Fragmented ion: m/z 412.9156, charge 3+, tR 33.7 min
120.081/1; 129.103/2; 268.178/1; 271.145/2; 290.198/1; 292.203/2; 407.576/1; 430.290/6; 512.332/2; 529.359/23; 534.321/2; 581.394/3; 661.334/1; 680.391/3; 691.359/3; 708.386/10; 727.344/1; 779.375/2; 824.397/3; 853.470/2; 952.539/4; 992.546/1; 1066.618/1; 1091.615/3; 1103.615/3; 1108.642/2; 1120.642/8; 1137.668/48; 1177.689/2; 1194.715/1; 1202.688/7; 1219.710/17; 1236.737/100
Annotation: y3 430.290; y4 529.359; y7 952.539; y8 1108.642; b5 708.386; y4-NH3 512.332; y8-NH3 1091.615; b2-NH3 268.178; b5-NH3 691.359; a5 680.391; p 1236.737; Imm-F 120.081
Possible sequences: {"KRFFEVRRV": "99%"}
Modified residues: none
Error: -0.1 ppm
Backbone bonds with an ion: 4 of 8
Source protein: Transmembrane emp24 domain-containing protein 2 (TMED2, Q15363)
Precursor neutral mass: 1235.725 Da

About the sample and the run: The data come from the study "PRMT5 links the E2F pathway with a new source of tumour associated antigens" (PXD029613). The sample is from Homo sapiens. Experimental condition: strain: HCT116; material: colon cancer cells. Take into account that no protease digestion was applied to these peptides. The instrument was Orbitrap Fusion Lumos.